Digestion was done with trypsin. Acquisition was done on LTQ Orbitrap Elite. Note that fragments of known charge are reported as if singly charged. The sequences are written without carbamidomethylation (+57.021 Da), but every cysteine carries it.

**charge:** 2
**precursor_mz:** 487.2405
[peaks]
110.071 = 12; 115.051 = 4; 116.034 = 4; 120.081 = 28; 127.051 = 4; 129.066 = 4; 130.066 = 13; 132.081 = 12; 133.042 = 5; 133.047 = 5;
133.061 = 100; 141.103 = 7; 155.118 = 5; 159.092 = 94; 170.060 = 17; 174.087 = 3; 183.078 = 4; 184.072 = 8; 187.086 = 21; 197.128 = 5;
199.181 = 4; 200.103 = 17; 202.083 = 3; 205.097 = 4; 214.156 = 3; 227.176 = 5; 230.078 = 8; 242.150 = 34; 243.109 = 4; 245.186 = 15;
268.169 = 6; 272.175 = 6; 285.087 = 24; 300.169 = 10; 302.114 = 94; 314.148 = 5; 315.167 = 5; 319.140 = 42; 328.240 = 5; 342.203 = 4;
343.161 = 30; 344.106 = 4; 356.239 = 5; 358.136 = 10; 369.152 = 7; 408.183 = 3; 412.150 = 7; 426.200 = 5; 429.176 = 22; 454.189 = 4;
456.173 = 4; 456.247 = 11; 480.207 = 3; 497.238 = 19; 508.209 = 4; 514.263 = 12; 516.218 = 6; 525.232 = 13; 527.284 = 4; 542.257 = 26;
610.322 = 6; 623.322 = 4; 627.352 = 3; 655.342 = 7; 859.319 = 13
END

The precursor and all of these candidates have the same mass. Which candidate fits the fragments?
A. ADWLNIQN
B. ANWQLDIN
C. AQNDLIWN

C, namely AQNDLIWN. b and y ions matched in the spectrum: 1 for A, 1 for B and 7 for C.

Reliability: 99%
Peaks accounted for: y1 (133.061) | y2 (319.140) | b2 (200.103) | b3 (314.148) | b4 (429.176) | b5 (542.257) | b6 (655.342) | y1-18 (115.051) | y1-17 (116.034) | y2-17 (302.114) | b2-17 (183.078) | b4-17 (412.150) | b5-17 (525.232) | a5 (514.263) | internal LI-28 (199.181) | internal ND-28 (202.083) | internal LI (227.176) | internal ND (230.078) | internal QN (243.109) | internal IW-28 (272.175) | internal IW (300.169) | internal DLI (342.203) | internal NDL (343.161) | internal QND (358.136) | internal NDLI (456.247) | imm W (159.092)